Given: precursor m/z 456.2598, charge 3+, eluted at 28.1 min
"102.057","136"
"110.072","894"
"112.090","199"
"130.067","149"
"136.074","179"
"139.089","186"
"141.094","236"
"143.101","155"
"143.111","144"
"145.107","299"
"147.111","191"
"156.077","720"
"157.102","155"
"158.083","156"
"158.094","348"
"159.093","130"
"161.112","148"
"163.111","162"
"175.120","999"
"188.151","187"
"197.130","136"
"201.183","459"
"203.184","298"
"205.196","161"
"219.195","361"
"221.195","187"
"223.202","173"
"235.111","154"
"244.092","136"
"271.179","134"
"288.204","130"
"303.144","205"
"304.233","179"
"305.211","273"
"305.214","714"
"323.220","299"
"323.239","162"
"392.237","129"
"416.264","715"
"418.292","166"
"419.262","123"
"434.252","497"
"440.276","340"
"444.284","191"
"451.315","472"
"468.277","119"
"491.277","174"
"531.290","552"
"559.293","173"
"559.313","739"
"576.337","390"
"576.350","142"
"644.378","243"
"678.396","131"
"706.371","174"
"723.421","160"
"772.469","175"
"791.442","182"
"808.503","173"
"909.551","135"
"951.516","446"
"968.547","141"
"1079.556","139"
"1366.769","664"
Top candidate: [iTRAQ8plex]-RDFLDQLR
Estimated confidence: 99%
PTMs: an iTRAQ 8-plex tag on the N-terminus | Elemental formula: C53[13C]7H99N18[15N]O17 | Precursor mass error: -7.0 ppm | Intensity explained: 34% | Bond coverage: 6 of 7 | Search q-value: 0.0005 | Taxon: Felis catus | Order taken from the database: R1-D2
Identified fragments: 158.09 (y1-NH3); 175.12 (y1); 271.18 (y2-NH3); 288.20 (y2); 305.21 (tag ion); 416.26 (y3); 531.29 (y4); 559.31 (b2-NH3); 576.34 (b2); 644.38 (y5); 706.37 (b3-NH3); 723.42 (b3); 791.44 (y6); 951.52 (b5)

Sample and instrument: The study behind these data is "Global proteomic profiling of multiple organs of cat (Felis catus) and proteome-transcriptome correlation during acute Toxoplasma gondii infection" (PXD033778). Sample source (organism): Felis catus. Conditions of this sample: time: 7 days post-infection. The proteins were cleaved with trypsin. Measurements were performed with TripleTOF 5600 as the instrument.